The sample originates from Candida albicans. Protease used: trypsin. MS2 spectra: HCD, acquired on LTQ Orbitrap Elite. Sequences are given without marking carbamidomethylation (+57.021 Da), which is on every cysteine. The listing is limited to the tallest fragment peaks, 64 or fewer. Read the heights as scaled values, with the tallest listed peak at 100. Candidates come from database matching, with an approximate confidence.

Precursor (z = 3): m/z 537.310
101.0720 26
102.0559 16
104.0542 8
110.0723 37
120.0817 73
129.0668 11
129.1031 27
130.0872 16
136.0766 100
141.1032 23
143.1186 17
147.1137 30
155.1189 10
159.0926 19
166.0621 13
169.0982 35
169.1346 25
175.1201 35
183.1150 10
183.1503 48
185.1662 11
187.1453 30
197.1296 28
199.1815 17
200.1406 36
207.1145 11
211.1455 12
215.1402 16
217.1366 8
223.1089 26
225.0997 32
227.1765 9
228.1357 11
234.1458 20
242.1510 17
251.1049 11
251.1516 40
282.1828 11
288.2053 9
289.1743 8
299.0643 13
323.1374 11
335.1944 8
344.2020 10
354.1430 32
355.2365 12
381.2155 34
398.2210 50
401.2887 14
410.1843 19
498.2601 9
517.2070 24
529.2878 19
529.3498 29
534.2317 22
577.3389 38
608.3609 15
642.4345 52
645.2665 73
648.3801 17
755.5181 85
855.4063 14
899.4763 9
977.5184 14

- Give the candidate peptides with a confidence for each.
  SHEYQPIILQLIR (prob. 99%)

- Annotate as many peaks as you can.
  101.0720 is imm Q | 102.0559 is imm E | 110.0723 is imm H | 136.0766 is imm Y | 175.1201 is y1 | 225.0997 is b2 | 288.2053 is y2 | 323.1374 is b5²⁺ | 354.1430 is b3 | 355.2365 is int. ILQ | 401.2887 is y3 | 517.2070 is b4 | 529.3498 is y4 | 642.4345 is y5 | 645.2665 is b5 | 755.5181 is y6 | 855.4063 is b7

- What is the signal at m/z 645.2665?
  The peak at m/z 645.2665 is the ion b5, which here means the first 5 residues (SHEYQ), charge 1+.

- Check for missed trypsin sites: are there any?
  It has none.

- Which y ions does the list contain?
  y1, y2, y3, y4, y5 and y6.